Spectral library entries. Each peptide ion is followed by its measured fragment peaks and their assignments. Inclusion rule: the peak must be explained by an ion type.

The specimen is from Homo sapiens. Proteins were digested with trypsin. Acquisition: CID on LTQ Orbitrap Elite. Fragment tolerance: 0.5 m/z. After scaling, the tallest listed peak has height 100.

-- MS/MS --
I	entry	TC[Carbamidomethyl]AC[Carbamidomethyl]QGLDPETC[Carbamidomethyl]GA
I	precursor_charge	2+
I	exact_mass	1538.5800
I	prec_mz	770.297
306.94: 4 y3
408.13: 9 y4
493.13: 5 b4
603.19: 4 b5-H2O
616.11: 5 y6-H2O
621.18: 9 b5
634.20: 95 y6
635.18: 29 y6 13C
661.16: 3 b6-NH3
678.14: 4 b6
749.23: 100 y7
750.24: 38 y7 13C
791.25: 57 b7
792.28: 22 b7 13C
906.27: 72 b8
907.27: 36 b8 13C
919.34: 11 y9
920.37: 8 y9 13C
1047.34: 6 y10
1048.45: 5 y10 13C
1132.36: 13 b10
1133.44: 8 b10 13C
1207.50: 7 y11
1208.49: 3 y11 13C
1233.45: 6 b11
1234.55: 5 b11 13C
Reliability: near certain, 99%

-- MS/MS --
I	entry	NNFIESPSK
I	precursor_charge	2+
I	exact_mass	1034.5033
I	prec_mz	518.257
212.04: 12 b2-NH3
229.07: 23 b2
331.18: 16 y3
359.18: 8 b3-NH3
376.18: 71 b3
377.16: 12 b3 13C
418.20: 51 y4
419.28: 15 y4 13C
461.26: 11 y8²⁺ or a4
472.24: 17 b4-NH3
489.27: 24 b4
509.57: 100 precursor-H2O²⁺
547.28: 66 y5
548.27: 16 y5 13C
601.27: 10 b5-NH3
618.34: 24 b5
619.40: 8 b5 13C
660.37: 99 y6
661.39: 32 y6 13C
807.46: 78 y7
808.44: 27 y7 13C
Reliability: near certain, 99%

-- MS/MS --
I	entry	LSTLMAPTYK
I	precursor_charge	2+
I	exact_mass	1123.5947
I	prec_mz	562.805
201.03: 3 b2
284.09: 5 b3-H2O
387.25: 5 a4
397.20: 7 b4-H2O
415.22: 8 b4
453.85: 100 y8-H2O²⁺
508.27: 24 y4
509.24: 8 y4 13C
528.25: 7 b5-H2O
553.85: 16 precursor-H2O²⁺
579.26: 28 y5
580.27: 10 y5 13C
599.27: 6 b6-H2O
617.28: 15 b6
618.28: 3 b6 13C
710.32: 43 y6
711.35: 15 y6 13C
823.47: 9 y7
824.40: 5 y7 13C
924.46: 11 y8
925.46: 6 y8 13C
Reliability: near certain, 99%